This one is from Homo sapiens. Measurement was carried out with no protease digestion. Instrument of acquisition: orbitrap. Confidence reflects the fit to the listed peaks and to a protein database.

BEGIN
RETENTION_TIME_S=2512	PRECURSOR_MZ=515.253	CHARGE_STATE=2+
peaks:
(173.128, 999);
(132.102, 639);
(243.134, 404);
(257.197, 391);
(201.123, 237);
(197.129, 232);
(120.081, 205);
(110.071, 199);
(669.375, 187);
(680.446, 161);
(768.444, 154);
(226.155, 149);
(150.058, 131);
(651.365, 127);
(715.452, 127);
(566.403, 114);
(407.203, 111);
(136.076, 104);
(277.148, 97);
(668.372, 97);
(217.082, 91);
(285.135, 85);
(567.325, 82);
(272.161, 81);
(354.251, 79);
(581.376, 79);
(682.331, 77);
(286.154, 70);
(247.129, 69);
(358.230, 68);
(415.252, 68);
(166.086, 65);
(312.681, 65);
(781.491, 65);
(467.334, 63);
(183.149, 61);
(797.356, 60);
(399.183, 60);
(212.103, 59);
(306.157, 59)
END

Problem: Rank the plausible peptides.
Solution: TPAHFQTDL (secure, 99%)

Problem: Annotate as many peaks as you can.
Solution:
m/z 110.07: immonium H
m/z 120.08: immonium F
m/z 132.10: y1+
m/z 247.13: y2+
m/z 306.16: int. PAH
m/z 407.20: b4+
m/z 682.33: b6+